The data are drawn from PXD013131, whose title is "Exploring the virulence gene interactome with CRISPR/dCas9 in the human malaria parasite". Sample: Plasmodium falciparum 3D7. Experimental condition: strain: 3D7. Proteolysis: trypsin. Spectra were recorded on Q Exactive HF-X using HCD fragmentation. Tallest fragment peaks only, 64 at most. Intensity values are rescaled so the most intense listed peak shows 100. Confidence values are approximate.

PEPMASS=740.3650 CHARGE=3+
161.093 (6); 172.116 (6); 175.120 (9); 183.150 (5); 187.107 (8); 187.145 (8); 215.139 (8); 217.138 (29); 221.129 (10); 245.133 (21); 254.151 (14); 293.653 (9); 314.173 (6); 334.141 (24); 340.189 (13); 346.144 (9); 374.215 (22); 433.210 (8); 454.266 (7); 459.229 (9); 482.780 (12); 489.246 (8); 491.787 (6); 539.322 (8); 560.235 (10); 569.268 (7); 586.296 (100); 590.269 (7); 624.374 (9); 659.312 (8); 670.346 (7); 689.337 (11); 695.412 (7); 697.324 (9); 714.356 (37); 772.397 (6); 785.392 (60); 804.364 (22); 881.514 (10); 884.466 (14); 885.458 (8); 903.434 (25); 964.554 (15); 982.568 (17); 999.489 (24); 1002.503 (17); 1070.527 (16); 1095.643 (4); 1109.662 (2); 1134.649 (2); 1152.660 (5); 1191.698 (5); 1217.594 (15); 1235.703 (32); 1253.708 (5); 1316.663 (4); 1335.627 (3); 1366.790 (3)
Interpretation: MLVDMVDVVFADVAQPDQAR (secure)
Explained intensity: 66%
Bonds covered: 16 of 19
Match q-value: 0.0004
Source protein: rRNA 2'-O-methyltransferase fibrillarin (PF3D7_1407100, Q8IM23)
Organism: Plasmodium falciparum
Order not fixed by the main ion series: M1-L2, V3-D4, Q18-A19
Identified fragments:
ion	m/z
y1	175.120
y3	374.215
y4	489.246
y5	586.296
y5²⁺	293.653
y6	714.356
y7	785.392
y8	884.466
y9	999.489
y10	1070.527
y11	1217.594
y12	1316.663
b2	245.133
b4	459.229
b5	590.269
b6	689.337
b7	804.364
b8	903.434
b9	1002.503
b12	1335.627
y5-NH3	569.268
y6-NH3	697.324
a2	217.138
int. VDV	314.173
int. FAD	334.141
int. VDM	346.144
int. VFAD	433.210